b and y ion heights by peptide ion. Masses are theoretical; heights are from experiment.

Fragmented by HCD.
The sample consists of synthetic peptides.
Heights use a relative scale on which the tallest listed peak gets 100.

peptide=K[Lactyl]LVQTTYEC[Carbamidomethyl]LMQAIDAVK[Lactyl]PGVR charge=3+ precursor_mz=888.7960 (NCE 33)
175.119 13 y1
314.207 13 b2
331.209 1 y3
413.276 17 b3
428.262 100 y4
453.750 2 b7(2+)
518.271 5 b8(2+)
541.334 8 b4
628.378 44 y5
642.382 5 b5
727.446 26 y6
743.430 7 b6
798.483 42 y7
906.493 7 b7
913.510 77 y8
1026.594 50 y9
1035.536 11 b8
1097.631 37 y10
1225.690 17 y11
1356.730 10 y12

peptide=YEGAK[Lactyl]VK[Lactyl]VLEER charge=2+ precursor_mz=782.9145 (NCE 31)
175.119 64 y1
293.113 45 b2
304.162 17 y2
350.135 29 b3
421.172 13 b4
433.204 20 y3
546.288 37 y4
572.832 12 y8(2+)
608.351 3 y9(2+)
621.288 10 b5
631.337 2 b10(2+)
645.357 38 y5
720.356 1 b6
845.473 60 y6
944.541 100 y7
1132.625 1 b9
1144.657 43 y8
1215.694 3 y9
1272.716 40 y10
1401.758 9 y11

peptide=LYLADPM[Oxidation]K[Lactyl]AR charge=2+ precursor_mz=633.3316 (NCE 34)
175.119 17 y1
246.156 6 y2
277.155 87 b2
345.684 23 y5(2+)
390.239 11 b3
403.197 4 y6(2+)
446.272 5 y3
461.276 2 b4
576.303 1 b5
593.308 2 y4
673.356 1 b6
690.360 100 y5
805.387 28 y6
876.424 41 y7
989.508 30 y8
1152.572 2 y9